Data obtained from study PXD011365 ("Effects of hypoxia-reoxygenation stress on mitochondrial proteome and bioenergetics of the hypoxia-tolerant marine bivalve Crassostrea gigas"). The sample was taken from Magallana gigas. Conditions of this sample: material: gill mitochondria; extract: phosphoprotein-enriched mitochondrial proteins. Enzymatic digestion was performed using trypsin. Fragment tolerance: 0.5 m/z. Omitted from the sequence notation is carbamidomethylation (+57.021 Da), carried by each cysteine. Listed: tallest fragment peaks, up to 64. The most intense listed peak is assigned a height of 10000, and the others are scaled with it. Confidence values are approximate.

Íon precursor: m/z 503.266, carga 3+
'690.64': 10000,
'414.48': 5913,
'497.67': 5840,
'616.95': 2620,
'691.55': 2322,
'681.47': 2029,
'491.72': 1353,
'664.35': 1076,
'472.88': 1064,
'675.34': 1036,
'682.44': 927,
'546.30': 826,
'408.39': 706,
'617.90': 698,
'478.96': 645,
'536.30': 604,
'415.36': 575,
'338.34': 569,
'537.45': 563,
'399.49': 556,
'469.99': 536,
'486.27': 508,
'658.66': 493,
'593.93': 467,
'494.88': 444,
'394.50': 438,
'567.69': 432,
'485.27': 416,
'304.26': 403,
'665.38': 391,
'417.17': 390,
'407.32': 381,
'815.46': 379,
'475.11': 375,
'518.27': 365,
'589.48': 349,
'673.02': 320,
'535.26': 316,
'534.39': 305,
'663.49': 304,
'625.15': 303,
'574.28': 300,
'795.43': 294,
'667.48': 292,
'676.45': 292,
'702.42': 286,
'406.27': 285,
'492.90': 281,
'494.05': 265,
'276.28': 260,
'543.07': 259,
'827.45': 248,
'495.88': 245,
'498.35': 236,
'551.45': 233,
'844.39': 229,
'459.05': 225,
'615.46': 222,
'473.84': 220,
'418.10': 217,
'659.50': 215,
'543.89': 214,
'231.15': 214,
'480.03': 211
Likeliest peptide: KFFEEYKEFLK (confidence 99%)
Modified residues: none | Calculated monoisotopic mass: 1506.7759 Da | Explained intensity: 54% | Bonds covered: 6 of 10 | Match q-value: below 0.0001 | Neutral mass: 1506.776 Da
Annotated peaks:
- y3, 407.32
- y4, 536.30
- y5, 664.35
- y6^2, 414.48
- y9^2, 616.95
- y10^2, 690.64
- b2, 276.28
- b6, 844.39
- b10^2 or b5, 681.47
- precursor-18^3, 497.67
- y5 iso1, 665.38